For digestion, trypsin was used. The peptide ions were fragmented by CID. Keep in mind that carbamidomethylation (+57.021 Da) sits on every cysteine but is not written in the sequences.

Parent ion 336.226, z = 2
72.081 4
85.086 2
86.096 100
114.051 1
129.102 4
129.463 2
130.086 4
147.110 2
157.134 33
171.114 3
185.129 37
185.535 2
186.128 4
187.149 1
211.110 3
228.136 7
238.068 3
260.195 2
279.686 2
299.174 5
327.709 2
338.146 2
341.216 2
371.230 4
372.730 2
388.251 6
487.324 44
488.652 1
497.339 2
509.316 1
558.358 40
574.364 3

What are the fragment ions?
147.110 (y1 +K), 260.195 (y2 +L), 388.251 (y4 +GA), 487.324 (y5 +V), 558.358 (y6 +A), 279.686 (y6^2), 185.129 (b2 +IA), 341.216 (b4 +VG), 129.102 (y1-H2O), 130.086 (y1-NH3), 371.230 (y4-NH3), 157.134 (a2), 327.709 (parent-NH3^2), 72.081 (imm V), 86.096 (imm L/I)

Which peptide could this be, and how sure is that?
IAVGALK
Reliability: very strong
Next best: -

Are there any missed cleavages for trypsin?
The peptide contains none.